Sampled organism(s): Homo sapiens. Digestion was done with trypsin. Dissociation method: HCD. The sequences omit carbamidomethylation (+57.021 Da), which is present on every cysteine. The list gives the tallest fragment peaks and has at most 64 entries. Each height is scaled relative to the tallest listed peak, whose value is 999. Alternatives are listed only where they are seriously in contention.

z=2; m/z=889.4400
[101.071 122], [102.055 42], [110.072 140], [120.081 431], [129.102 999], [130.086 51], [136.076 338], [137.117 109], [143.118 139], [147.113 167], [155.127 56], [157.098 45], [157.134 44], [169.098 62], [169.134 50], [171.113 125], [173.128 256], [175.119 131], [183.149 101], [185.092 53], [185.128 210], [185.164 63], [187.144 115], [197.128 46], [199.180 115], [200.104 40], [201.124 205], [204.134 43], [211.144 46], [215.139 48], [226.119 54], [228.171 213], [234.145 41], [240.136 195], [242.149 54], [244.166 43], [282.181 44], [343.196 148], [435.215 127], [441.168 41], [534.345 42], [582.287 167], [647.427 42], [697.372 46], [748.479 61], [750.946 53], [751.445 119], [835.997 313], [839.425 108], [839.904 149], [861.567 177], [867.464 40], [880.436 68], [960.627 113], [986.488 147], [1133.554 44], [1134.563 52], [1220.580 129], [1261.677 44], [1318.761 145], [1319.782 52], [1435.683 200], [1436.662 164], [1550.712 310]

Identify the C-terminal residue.
Residue: lysine (K).

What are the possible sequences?
#1 VKN(+0.98)SQSFFSGLFGGSSK, probability 95%

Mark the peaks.
y1 147.113, y2 234.145, y5 435.215, y6 582.287, y9 839.425, y10 986.488, y11 1133.554, y12 1220.580, y14 1435.683, y15 1550.712, y16++ 839.904, b2 228.171, b3 343.196, y1-H2O 129.102, y1-NH3 130.086, b2-NH3 211.144, parent-H2O++ 880.436, immonium Q 101.071, immonium F 120.081, y11 13C 1134.563

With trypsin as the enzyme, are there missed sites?
1 missed: after K2.

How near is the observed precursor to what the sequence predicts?
The calculated m/z comes out at 889.4414, for an error of -1.6 ppm.